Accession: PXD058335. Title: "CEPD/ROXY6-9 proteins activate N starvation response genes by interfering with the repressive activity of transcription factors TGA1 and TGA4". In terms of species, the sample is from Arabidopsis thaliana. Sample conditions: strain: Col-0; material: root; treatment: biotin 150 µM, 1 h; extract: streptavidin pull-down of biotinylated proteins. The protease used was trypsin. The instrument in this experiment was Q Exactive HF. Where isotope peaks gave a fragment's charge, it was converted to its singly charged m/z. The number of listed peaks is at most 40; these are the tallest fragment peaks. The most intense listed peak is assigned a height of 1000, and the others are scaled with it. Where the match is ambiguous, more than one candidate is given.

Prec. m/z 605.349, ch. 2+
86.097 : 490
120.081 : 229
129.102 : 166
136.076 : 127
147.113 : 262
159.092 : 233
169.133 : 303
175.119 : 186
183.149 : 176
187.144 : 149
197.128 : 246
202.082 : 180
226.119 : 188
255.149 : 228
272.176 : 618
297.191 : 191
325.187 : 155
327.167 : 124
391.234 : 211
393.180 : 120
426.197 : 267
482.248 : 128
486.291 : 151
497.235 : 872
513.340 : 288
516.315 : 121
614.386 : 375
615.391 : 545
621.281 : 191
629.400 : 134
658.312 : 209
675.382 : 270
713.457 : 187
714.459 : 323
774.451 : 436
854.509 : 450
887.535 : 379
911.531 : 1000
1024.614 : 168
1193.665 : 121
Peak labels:
m/z 147.113: y1
m/z 513.340: y5
m/z 614.386: y6
m/z 713.457: y7
m/z 426.197: b4
m/z 497.235: b5
m/z 129.102: y1-H2O
m/z 197.128: a2
m/z 86.097: immonium L/I
Sequence: [Gln->pyro-Glu]-QLSNAVTGPIVK - very likely, 90%
Modified residues: cyclisation to pyroglutamate on the N-terminus; Molecular formula: C54H92N14O17; Theoretical neutral mass: 1208.6765 Da; Bond coverage: 5 of 11; Residues the ladder does not order: Q1-N4, G8-V11